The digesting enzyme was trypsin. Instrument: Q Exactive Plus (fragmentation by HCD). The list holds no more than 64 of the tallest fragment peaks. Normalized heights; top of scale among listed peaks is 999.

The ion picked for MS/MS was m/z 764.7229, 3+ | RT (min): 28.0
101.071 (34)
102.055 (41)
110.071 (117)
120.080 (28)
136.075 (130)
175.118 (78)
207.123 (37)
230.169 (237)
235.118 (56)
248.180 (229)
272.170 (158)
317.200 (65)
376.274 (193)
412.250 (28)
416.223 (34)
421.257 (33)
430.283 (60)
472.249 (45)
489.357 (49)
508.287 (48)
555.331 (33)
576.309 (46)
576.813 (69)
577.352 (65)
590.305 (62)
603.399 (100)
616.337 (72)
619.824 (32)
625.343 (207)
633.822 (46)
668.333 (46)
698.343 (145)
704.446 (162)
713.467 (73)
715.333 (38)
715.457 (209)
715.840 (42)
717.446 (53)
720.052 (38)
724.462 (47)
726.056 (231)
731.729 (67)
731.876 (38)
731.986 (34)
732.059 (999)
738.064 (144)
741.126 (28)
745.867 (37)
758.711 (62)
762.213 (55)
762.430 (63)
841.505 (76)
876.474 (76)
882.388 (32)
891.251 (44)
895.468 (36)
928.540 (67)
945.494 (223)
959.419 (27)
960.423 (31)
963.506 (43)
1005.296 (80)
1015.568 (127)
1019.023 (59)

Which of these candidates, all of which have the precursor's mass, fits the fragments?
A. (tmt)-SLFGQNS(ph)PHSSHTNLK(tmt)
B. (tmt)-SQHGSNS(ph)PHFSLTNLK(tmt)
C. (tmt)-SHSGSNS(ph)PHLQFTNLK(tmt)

Choice A ((tmt)-SLFGQNS(ph)PHSSHTNLK(tmt)). Counting the matched b and y ions gives 16 for A, 5 for B and 5 for C.

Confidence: 99%
Labelled peaks:
* 376.274 = y1 +K(tmt)
* 489.357 = y2 +L
* 603.399 = y3 +N
* 704.446 = y4 +T
* 841.505 = y5 +H
* 421.257 = y5++
* 928.540 = y6 +S
* 1015.568 = y7 +S
* 508.287 = y7++
* 576.813 = y8++ +H
* 625.343 = y9++ +P
* 317.200 = b1 +(tmt)-S
* 430.283 = b2 +L
* 577.352 = b3 +F
* 762.430 = b5 +GQ
* 876.474 = b6 +N
* 412.250 = y5-H2O++
* 616.337 = y9-H2O++
* 945.494 = b7-H3PO4
* 590.305 = b9-H3PO4++
* 633.822 = b10-H3PO4++
* 745.867 = b12-H3PO4++
* 732.059 = precursor-H3PO4+++
* 758.711 = precursor-H2O+++
* 207.123 = int(PH-CO)
* 235.118 = int(PH)
* 101.071 = Q immonium
* 110.071 = H immonium
* 120.080 = F immonium
* 230.169 = intact tag